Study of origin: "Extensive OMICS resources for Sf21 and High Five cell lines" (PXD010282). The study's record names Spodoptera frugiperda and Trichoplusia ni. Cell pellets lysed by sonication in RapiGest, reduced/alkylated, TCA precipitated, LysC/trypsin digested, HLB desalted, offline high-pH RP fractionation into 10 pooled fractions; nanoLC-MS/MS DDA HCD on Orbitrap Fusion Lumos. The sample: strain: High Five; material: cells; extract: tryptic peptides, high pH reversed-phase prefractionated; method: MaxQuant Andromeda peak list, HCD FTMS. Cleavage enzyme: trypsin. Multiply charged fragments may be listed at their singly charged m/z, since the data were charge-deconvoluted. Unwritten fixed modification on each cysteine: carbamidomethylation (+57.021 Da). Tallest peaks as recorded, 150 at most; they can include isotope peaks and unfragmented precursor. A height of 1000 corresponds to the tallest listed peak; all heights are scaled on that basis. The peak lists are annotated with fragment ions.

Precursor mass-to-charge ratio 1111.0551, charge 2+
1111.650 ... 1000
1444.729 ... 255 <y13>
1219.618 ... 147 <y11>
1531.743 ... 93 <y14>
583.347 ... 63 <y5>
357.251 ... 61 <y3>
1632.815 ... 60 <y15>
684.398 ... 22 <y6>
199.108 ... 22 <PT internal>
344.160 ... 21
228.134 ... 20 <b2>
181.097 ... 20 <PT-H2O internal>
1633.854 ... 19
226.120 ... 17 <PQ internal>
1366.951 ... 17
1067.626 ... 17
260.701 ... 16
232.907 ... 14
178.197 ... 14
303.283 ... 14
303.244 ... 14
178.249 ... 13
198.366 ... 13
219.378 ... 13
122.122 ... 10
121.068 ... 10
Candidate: LNPTYTSPQPSTSYTPEPLK
How sure: highly likely
Molecular formula: C100H153N23O34 | Calculated mass: 2220.0950 Da | Error: +0.3 ppm | Explained intensity: 39% | Bond coverage: 8 of 19 | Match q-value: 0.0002 | Observed mass: 2220.096 Da